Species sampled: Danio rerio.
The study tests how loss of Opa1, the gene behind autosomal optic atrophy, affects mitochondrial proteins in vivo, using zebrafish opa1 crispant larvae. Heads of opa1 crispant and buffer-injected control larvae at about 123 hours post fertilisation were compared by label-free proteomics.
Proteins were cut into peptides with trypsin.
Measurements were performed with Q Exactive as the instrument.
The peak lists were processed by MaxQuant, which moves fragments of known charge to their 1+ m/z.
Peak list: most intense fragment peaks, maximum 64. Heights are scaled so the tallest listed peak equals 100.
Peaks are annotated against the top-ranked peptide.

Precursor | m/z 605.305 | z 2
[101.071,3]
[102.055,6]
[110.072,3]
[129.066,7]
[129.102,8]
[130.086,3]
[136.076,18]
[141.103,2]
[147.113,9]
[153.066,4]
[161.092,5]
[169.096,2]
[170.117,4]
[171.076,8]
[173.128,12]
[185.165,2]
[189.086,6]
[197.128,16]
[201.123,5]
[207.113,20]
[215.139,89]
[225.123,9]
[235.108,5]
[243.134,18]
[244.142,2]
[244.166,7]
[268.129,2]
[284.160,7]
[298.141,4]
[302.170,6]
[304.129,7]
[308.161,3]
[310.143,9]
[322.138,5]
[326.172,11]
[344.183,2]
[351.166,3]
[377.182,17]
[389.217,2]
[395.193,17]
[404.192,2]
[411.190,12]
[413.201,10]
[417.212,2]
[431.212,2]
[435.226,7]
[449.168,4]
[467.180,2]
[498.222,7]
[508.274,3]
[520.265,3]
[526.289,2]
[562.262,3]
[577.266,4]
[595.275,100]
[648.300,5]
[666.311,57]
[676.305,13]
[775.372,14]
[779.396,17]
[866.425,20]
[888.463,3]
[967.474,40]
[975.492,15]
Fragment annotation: 102.055 [a1]; 129.102 [y1-H2O]; 130.086 [y1-NH3]; 141.103 [int(AP-CO)]; 147.113 [y1]; 161.092 [int(TS-CO)]; 169.096 [int(AP)]; 171.076 [int(TS-H2O)]; 173.128 [int(SL-CO)]; 189.086 [int(TS)]; 201.123 [int(SL)]; 215.139 [a2]; 225.123 [b2-H2O]; 243.134 [b2]; 284.160 [int(ITS-H2O)]; 298.141 [y5++]; 302.170 [int(ITS)]; 310.143 [y2]; 326.172 [b3-H2O]; 344.183 [b3]; 411.190 [y3]; 413.201 [b4-H2O]; 431.212 [b4]; 449.168 [int(PSTM(+31.99))]; 498.222 [y4]; 526.289 [b5-H2O]; 577.266 [y5-H2O]; 595.275 [y5]; 648.300 [y6-H2O]; 666.311 [y6]; 779.396 [y7]; 866.425 [y8]; 967.474 [y9]
First choice: EITSLAPSTM(+31.99)K
Reliability: 0.90
Modified residues: dioxidation on M10
Monoisotopic mass: 1208.5959 Da
Cleavages seen: 9 of 10
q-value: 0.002
Observed mass: 1208.595 Da
Residues whose order the peaks leave open: E1-I2